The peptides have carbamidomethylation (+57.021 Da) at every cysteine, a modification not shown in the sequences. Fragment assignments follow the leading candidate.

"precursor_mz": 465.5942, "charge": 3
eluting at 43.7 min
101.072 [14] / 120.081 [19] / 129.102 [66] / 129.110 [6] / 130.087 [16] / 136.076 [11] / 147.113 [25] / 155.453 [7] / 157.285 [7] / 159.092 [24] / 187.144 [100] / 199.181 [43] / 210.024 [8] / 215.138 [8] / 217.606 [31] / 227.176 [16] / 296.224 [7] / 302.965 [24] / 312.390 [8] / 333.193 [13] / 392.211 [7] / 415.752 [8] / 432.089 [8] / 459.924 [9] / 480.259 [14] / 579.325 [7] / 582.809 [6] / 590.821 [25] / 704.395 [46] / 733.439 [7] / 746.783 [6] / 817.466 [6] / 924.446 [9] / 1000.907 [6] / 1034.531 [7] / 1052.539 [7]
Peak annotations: 147.113 = y1 +K; 333.193 = y2 +W; 480.259 = y3 +F; 579.325 = y4 +V; 924.446 = y7 +ETD; 1052.539 = y8 +K; 590.821 = y9²⁺ +K; 215.138 = b2 +TI; 129.102 = y1-H2O; 130.087 = y1-NH3; 1034.531 = y8-H2O; 187.144 = a2; 459.924 = prec-NH3³⁺; 120.081 = F immonium; 159.092 = W immonium
Likeliest peptide: TIKKETDVFWK (near certain)
PTMs: none; Calculated monoisotopic mass: 1393.7606 Da; Intensity explained: 55%; Cleavages seen: 7 of 10; Protein: Replication factor C subunit 1 (RFC1, P35251); Residues: 541-551; Neutral mass: 1393.761 Da; Residues the ladder does not order: T1-I2, E5-D7

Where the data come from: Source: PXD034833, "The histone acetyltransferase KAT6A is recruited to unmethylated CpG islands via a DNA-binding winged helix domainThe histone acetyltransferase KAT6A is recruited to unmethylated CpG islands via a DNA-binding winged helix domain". Source organism: Homo sapiens. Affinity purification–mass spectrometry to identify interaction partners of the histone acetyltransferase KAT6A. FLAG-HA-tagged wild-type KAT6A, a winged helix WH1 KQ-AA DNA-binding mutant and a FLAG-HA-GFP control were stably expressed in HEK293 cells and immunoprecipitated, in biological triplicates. Sample conditions: strain: HEK293; material: cells; extract: FLAG immunoprecipitation. Proteins were digested with trypsin. The peptide ions were fragmented by HCD; the mass spectrometer was Q Exactive HF.